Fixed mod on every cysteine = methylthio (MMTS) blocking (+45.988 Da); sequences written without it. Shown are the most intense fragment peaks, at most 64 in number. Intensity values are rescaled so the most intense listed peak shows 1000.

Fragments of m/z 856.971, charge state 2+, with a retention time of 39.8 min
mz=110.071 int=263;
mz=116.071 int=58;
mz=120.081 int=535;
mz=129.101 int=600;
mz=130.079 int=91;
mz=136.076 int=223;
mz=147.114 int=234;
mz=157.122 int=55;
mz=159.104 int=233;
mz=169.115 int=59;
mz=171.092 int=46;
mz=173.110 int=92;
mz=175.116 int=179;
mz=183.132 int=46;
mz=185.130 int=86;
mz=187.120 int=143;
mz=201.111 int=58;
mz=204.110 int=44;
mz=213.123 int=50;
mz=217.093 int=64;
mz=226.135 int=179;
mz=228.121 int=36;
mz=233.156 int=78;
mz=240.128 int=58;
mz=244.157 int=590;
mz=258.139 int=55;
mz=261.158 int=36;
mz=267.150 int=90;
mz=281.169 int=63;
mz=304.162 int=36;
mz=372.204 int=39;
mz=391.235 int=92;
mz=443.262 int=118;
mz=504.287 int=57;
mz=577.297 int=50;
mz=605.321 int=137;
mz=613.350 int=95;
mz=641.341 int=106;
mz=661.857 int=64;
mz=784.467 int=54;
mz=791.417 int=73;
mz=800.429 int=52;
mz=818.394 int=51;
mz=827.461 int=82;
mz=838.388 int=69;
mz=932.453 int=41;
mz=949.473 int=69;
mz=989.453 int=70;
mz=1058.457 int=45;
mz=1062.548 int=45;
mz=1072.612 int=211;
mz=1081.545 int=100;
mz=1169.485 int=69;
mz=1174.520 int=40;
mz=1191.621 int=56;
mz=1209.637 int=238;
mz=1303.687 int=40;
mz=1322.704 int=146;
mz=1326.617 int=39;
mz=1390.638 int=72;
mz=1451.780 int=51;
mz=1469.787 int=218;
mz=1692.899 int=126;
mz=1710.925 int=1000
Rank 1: LFKDHPETLQLFPK
Estimated probability: 0.99
Lower-ranked matches: none
Calculated mass: 1711.9297 Da; Backbone bonds with an ion: 8 of 13; Protein match: Myoglobin (MB, A0AAD8CR12); Position in protein: 33-46; Residues whose order the peaks leave open: K3-D4, P6-Q10
Marked peaks: 120.081 [immonium F]; 110.071 [immonium H]; 1209.637 [b10]; 147.114 [y1]; 1469.787 [b12]; 1072.612 [y9]; 1322.704 [b11]; 605.321 [b10^2]; 641.341 [b5]; 613.350 [a5]; 391.235 [y3]; 791.417 [y13-H2O^2]; 661.857 [b11^2]; 504.287 [b4]; 1191.621 [b10-H2O]; 800.429 [y13^2]; 1451.780 [b12-H2O]; 261.158 [b2]

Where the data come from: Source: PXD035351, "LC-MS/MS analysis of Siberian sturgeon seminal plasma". Species sampled: Acipenser baerii. The digest was prepared with trypsin. Mass spectrometer: Orbitrap Exploris 480.